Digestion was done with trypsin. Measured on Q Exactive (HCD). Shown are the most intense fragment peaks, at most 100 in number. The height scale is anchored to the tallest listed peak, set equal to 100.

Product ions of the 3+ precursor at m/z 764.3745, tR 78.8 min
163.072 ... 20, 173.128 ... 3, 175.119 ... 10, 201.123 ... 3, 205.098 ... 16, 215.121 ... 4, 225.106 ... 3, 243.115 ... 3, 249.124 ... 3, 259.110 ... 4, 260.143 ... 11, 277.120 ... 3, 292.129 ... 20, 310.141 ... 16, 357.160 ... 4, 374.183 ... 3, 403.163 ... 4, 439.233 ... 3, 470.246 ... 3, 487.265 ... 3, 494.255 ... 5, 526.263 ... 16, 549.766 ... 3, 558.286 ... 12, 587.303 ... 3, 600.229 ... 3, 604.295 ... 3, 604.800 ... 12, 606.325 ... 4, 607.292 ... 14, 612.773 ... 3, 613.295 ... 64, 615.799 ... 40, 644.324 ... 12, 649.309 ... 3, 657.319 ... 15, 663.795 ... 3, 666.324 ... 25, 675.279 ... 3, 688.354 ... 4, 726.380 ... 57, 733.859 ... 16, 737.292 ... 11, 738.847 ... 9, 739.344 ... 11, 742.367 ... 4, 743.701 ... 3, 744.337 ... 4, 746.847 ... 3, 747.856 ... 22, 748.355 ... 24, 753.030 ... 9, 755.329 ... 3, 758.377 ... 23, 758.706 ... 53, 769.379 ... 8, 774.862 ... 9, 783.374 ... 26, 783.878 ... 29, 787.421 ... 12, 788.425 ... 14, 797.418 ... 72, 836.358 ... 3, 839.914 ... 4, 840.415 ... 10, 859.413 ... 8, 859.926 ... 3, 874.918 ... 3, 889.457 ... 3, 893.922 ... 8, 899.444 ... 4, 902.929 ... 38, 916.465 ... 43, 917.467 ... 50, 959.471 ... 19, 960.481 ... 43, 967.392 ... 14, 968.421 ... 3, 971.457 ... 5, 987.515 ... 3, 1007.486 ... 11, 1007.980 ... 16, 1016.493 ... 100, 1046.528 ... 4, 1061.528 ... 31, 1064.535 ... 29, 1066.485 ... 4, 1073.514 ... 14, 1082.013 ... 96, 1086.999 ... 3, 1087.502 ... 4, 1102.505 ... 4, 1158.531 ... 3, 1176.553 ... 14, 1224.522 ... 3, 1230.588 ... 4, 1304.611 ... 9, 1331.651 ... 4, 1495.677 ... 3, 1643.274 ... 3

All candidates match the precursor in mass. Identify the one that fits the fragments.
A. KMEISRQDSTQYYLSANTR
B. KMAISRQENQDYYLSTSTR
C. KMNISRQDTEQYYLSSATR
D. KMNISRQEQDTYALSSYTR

D
Per candidate, the matched b and y ions number 8 for A, 5 for B, 14 for C and 27 for D.

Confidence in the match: 99%
Identified fragments: {"173.128": "internal IS-CO", "175.119": "y1", "201.123": "internal IS", "243.115": "b2-NH3", "260.143": "b2", "357.160": "b3-NH3", "374.183": "b3", "439.233": "y3", "470.246": "b4-NH3", "494.255": "b8^2", "526.263": "y4", "558.286": "b9^2", "607.292": "b10-NH3^2", "613.295": "y5", "615.799": "b10^2", "657.319": "b11-H2O^2", "666.324": "b11^2", "726.380": "y6", "738.847": "b12-H2O^2", "739.344": "b12-NH3^2", "747.856": "b12^2", "748.355": "b12^2+i", "758.377": "prec-H2O^3", "758.706": "prec-NH3^3", "774.862": "b13-NH3^2", "783.374": "b13^2", "783.878": "b13^2+i", "797.418": "y7", "839.914": "b14^2", "859.413": "y14^2", "874.918": "b15-NH3^2", "893.922": "y15-H2O^2", "902.929": "y15^2", "959.471": "y16^2", "960.481": "y8", "987.515": "b8", "1007.486": "y17-H2O^2", "1007.980": "y17-NH3^2", "1016.493": "y17^2", "1061.528": "y9", "1082.013": "y18^2", "1176.553": "y10", "1230.588": "b10", "1304.611": "y11", "1331.651": "b11"}